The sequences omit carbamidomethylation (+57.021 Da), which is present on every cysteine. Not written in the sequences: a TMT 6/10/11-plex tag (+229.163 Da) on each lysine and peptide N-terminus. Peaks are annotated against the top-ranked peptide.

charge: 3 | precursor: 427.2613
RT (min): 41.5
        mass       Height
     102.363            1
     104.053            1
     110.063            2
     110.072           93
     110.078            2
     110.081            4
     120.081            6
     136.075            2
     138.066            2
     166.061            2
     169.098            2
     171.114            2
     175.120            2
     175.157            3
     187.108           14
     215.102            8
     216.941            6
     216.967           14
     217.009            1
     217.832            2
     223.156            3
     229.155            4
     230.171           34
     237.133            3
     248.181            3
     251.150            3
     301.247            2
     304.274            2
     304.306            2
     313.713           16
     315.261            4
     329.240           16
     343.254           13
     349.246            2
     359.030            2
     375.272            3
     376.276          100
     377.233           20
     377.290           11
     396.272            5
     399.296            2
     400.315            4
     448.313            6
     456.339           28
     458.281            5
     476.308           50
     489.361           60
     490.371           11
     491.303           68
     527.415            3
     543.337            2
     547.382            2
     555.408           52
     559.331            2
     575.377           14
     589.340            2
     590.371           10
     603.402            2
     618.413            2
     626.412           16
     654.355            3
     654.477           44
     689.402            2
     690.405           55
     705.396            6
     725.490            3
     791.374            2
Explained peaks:
| m/z | ion |
|---|---|
| 376.276 | y1 +K |
| 491.303 | y2 +D |
| 590.371 | y3 +V |
| 705.396 | y4 +D |
| 476.308 | b2 +FV |
| 575.377 | b3 +V |
| 690.405 | b4 +D |
| 349.246 | a1 |
| 448.313 | a2 |
| 547.382 | a3 |
| 120.081 | immonium F |
| 230.171 | tag ion |
Sequences that fit:
  FVVDVDK: 0.99
Elemental formula: C54[13C]8H100N10[15N]2O16
Calculated monoisotopic mass: 1278.7589 Da
Share of listed intensity explained: 41%
Bonds covered: 5 of 6
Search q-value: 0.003
Protein: 26S proteasome regulatory subunit 8 (Psmc5, P62198)
Neutral mass: 1278.762 Da
Order not shown by the fragments: F1-V2

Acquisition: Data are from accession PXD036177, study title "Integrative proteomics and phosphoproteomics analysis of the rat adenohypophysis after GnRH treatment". The sample was sourced from Rattus norvegicus. Recorded for this sample: material: adenohypophysis; multiplexed conditions: negative control and GnRH (gonadorelin) treated. enzyme=trypsin. Peptides were fragmented with HCD and the spectra were recorded on Q Exactive HF.